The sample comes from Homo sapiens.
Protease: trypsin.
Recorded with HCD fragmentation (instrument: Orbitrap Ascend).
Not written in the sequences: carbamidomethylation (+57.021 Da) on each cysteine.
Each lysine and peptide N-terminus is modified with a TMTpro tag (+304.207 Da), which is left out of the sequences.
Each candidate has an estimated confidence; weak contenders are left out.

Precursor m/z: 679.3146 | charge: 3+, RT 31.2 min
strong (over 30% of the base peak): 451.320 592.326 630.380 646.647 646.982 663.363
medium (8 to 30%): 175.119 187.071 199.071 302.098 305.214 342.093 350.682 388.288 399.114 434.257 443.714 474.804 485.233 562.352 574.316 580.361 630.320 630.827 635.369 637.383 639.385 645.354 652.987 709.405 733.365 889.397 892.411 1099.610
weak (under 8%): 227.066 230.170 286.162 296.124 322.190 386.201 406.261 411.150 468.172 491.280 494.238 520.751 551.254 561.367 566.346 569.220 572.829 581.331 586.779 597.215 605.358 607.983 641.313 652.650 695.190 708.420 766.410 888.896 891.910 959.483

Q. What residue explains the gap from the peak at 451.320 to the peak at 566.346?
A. Spacing 115.026 -> aspartate (D), residue mass 115.027.

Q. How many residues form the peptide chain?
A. Residue count: 12.

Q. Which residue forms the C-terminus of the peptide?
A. K, lysine.

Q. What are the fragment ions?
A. y1 at 451.320 | y2 at 566.346 | b1 at 434.257 | b2^2+ at 286.162 | b3^2+ at 350.682 | b4^2+ at 386.201 | b5^2+ at 443.714 | b6^2+ at 494.238 | b8^2+ at 586.779 | y3-H3PO4 at 635.369 | y4-H3PO4 at 766.410 | b6-H2O^2+ at 485.233 | b7-H2O^2+ at 520.751 | a1 at 406.261 | whole tag at 305.214

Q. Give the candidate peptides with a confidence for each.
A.
* EHEADTANMS[Phospho]DK, strong

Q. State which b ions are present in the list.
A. b1, b2, b3, b4, b5, b6 and b8.